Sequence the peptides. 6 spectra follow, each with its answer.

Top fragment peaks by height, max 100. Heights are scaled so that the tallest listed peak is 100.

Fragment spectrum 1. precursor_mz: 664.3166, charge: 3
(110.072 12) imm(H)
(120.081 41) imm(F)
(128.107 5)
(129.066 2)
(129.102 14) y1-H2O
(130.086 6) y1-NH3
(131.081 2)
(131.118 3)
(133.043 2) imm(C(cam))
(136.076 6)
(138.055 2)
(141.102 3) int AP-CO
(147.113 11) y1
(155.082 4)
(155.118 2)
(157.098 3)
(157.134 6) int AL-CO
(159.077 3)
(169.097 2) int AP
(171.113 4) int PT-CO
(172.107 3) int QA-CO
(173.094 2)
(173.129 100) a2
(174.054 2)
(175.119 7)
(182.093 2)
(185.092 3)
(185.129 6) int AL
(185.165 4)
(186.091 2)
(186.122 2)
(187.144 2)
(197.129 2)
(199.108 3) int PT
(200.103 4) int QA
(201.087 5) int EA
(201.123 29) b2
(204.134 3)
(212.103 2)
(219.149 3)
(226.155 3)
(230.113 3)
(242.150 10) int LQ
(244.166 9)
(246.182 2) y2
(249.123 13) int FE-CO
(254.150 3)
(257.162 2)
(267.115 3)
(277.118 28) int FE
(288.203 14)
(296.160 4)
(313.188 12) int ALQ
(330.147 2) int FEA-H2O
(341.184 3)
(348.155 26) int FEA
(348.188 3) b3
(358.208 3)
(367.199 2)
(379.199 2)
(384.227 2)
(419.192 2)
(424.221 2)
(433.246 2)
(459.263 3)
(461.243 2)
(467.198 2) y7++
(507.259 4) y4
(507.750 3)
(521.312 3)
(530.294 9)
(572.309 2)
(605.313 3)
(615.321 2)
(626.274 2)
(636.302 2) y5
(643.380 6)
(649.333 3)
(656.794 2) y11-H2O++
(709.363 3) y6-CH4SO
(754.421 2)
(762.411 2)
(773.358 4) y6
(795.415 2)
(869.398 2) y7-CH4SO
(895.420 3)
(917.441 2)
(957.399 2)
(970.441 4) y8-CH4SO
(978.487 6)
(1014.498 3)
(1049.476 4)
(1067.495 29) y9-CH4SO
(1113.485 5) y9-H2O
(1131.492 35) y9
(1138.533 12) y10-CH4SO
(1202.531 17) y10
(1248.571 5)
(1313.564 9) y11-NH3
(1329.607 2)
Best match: TVFEALQAPTC(cam)HENM(ox)VK 99%
Share of listed intensity explained: 71%; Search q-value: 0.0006

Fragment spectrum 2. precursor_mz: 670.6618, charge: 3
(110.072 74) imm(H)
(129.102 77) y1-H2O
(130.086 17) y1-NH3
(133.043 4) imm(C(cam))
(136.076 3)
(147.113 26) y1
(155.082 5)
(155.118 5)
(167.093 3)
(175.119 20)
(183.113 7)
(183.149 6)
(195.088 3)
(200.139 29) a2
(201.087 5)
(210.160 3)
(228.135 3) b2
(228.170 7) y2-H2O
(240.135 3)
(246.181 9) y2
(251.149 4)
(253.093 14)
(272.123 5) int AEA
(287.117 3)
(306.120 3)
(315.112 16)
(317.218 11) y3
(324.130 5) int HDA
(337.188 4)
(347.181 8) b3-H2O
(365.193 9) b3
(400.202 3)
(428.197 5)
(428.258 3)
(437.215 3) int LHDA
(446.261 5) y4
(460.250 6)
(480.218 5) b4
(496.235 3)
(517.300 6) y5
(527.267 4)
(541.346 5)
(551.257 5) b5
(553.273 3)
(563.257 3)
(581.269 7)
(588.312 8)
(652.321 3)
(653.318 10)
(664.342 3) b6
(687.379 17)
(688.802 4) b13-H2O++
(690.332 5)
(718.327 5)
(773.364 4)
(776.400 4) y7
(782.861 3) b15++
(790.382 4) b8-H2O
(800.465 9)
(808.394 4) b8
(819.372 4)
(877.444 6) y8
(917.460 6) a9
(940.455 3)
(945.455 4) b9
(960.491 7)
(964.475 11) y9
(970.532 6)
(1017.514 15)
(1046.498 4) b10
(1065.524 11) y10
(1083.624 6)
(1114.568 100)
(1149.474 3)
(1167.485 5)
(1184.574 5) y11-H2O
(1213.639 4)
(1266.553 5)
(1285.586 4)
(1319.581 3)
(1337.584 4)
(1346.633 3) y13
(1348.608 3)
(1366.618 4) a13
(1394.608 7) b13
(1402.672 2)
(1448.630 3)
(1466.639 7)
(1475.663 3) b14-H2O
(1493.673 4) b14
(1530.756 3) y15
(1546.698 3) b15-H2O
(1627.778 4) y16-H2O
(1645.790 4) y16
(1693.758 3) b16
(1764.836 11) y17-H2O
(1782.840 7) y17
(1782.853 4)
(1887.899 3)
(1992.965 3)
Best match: NLHDALSGHTSTC(cam)VAEAVK 99%
Share of listed intensity explained: 52%; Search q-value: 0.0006

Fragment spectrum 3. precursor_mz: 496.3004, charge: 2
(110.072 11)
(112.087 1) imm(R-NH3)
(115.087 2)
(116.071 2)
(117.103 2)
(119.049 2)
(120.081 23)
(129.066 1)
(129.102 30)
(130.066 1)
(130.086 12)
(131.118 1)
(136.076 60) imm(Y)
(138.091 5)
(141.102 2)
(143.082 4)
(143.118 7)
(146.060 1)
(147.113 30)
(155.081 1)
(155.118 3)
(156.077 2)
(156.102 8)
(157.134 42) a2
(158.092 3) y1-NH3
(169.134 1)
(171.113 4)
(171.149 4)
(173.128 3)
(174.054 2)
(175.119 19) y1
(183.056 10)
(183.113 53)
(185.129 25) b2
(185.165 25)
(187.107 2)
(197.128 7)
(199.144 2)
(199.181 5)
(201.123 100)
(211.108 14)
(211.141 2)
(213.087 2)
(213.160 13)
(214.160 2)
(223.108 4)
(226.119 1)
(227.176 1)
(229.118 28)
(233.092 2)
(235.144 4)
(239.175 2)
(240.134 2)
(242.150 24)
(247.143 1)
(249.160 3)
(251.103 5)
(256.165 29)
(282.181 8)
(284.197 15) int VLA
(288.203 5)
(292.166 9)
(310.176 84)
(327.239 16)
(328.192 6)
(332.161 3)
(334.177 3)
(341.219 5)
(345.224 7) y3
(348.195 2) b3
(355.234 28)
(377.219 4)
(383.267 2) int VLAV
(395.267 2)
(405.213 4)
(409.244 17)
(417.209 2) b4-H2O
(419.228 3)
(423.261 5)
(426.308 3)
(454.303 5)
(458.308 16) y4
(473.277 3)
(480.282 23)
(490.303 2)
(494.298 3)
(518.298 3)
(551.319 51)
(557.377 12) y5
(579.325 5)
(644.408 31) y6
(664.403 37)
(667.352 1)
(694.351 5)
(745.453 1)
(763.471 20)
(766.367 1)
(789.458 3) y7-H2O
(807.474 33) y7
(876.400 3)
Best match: ALYSVLAVR 99%
Share of listed intensity explained: 24%; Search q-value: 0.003

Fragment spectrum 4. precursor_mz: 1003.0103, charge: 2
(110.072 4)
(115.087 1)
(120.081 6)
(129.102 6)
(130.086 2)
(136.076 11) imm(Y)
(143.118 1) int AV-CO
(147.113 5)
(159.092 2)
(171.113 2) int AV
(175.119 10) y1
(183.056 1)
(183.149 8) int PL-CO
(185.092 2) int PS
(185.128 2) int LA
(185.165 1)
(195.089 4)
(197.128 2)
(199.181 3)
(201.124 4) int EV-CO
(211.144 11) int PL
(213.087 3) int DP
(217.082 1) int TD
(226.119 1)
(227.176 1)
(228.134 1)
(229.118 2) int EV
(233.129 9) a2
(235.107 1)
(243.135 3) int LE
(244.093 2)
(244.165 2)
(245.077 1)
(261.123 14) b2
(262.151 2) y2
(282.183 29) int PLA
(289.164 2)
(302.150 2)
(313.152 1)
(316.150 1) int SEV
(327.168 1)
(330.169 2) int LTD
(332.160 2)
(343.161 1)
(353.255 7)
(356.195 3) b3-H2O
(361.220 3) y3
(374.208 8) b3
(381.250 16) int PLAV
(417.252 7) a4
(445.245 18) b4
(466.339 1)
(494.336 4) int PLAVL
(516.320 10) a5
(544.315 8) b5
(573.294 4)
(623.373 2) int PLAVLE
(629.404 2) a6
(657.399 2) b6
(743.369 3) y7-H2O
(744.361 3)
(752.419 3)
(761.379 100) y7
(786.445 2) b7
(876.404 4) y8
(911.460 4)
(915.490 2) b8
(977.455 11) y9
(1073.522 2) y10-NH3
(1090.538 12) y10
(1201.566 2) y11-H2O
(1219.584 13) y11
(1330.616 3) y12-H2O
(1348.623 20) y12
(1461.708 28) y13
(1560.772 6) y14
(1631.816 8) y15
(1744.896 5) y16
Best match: YPLAVLEELTDPSSEVSR 99%
Share of listed intensity explained: 84%; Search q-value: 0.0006

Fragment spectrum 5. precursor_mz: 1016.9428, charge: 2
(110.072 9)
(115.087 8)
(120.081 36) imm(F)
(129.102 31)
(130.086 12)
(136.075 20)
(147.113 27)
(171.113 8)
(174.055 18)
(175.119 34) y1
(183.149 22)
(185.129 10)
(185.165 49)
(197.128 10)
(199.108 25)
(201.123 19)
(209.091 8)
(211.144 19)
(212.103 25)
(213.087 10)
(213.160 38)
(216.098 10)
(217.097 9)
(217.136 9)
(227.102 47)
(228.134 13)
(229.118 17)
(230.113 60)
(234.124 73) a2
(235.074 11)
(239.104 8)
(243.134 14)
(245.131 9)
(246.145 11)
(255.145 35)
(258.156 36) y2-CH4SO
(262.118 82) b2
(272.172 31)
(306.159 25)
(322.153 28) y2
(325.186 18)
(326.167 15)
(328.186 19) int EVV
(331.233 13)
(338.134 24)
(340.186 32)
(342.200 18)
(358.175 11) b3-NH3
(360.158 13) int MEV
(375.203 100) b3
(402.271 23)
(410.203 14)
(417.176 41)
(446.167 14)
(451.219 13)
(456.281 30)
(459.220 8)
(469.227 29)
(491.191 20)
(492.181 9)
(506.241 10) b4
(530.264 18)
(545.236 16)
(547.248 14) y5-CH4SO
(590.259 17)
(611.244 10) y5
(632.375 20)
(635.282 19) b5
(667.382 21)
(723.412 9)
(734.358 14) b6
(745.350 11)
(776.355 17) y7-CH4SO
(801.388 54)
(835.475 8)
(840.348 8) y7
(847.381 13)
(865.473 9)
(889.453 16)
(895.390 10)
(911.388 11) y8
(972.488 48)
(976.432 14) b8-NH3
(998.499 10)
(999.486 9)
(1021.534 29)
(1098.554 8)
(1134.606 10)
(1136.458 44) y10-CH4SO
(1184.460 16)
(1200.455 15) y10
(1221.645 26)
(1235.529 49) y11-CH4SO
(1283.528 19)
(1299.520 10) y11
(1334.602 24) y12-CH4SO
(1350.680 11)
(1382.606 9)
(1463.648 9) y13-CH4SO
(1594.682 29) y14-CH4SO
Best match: NFIMEVVC(cam)EATQSSDM(ox)R 99%
Share of listed intensity explained: 34%; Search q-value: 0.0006

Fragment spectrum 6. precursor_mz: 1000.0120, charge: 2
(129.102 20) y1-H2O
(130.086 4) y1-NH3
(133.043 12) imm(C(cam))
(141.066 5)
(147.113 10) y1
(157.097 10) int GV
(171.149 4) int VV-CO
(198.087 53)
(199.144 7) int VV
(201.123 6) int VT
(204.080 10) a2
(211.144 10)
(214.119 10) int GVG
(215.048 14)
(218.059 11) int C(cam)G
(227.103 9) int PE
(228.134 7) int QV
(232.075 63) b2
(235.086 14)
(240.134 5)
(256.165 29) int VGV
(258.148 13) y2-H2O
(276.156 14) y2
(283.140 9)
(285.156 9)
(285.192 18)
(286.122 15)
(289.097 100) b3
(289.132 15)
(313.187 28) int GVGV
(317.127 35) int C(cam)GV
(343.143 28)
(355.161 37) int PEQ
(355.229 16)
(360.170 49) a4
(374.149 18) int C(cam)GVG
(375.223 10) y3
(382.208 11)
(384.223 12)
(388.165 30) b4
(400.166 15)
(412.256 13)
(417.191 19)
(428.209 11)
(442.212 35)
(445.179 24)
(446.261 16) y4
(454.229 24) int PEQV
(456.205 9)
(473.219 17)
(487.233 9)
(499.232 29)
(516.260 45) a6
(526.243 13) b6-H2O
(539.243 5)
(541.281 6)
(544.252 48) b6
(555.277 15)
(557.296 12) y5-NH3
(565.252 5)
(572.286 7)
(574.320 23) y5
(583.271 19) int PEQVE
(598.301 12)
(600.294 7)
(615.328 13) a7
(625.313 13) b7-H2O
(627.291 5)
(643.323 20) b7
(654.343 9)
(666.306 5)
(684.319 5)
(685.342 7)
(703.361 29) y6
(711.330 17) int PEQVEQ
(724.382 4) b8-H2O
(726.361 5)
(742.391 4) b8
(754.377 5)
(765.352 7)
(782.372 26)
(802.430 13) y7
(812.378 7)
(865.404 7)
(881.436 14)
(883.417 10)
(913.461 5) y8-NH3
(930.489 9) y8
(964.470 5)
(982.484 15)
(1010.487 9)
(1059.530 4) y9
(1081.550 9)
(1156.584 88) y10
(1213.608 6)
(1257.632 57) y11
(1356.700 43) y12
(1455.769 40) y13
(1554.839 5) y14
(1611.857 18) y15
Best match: AC(cam)GVGVVVTPEQVEQAVEK 99%
Share of listed intensity explained: 64%; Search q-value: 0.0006

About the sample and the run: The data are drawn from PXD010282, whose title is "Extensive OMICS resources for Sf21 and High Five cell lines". Species listed for the study: Spodoptera frugiperda and Trichoplusia ni. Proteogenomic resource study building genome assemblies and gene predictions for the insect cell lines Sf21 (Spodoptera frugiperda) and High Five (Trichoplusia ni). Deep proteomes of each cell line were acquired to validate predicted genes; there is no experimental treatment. The digestion used trypsin. Where isotope peaks gave a fragment's charge, it was converted to its singly charged m/z.